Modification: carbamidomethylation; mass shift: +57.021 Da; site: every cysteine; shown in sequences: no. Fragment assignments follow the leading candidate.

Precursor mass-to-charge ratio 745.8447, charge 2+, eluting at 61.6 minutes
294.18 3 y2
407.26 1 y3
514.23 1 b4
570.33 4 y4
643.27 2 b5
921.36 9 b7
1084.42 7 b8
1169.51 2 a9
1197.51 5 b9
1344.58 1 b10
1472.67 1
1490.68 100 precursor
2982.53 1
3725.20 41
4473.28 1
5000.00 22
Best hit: (ac)-AREDEYDYLFK - firm
PTMs: acetylation on the N-terminus
Theoretical neutral mass: 1489.6725 Da
Precursor error: +1.6 ppm
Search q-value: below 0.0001
Neutral mass: 1489.675 Da
Stretches of unproven order: A1-D4, Y6-D7

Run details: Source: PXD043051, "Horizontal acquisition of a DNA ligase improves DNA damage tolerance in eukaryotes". Sample origin: Adineta vaga. Sample details: material: whole animal soluble protein extract. Protein cleavage by trypsin. Recorded on timsTOF Pro.